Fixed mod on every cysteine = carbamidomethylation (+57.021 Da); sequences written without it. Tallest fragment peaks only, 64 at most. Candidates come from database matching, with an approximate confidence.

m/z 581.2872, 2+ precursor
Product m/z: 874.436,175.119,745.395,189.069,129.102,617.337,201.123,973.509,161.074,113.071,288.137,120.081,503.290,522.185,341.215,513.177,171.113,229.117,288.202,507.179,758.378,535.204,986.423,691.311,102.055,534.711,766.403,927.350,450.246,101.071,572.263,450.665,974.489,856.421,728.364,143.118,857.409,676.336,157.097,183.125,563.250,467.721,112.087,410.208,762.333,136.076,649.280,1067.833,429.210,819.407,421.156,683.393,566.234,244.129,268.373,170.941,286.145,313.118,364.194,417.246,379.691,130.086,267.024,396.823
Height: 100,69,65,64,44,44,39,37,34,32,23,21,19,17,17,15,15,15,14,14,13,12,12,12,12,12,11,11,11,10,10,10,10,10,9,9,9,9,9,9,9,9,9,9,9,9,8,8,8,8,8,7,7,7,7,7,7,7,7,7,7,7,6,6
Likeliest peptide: GMVEQNSQLR (99%)
PTMs: none; Precursor error: -0.8 ppm; Backbone bonds with an ion: 7 of 9; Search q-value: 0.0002; Protein match: Uncharacterized protein (AXG93_903s1110, A0A176VZB9); Protein positions: 575-584; Observed mass: 1160.560 Da; Stretches of unproven order: G1-M2, S7-Q8
Fragment matches:
ion	m/z
y1	175.12
y2	288.20
y4	503.29
y5	617.34
y6	745.40
y7	874.44
y8	973.51
b2	189.07
b3	288.14
y6-NH3	728.36
y6-H2O++	364.19
y7-H2O	856.42
y7-NH3	857.41
y7-NH3++	429.21
a2	161.07
internal VE-CO	201.12
internal VE	229.12
immonium Q	101.07
immonium E	102.06
immonium R-NH3	112.09

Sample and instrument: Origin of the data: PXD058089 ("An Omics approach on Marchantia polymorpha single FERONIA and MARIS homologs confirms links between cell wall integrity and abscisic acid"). This one is from Marchantia polymorpha. Thalli with rhizoids ground, urea/DTT extraction, chloroform-methanol precipitation, trypsin digest; pooled library SCX StageTip fractionation; EASY-nLC 1200 C18 nanoLC, Q Exactive Plus, data-dependent Top15 HCD. The sample: run type: fraction series; material: thallus with rhizoids; pooled conditions: Tak-1, Tak-2, Mpfer-1, Mpmri-1; extract: strong cation exchange fractionation; fraction: SCX fraction 6. Enzyme: trypsin. The instrument was Q Exactive Plus, and the fragmentation method was HCD.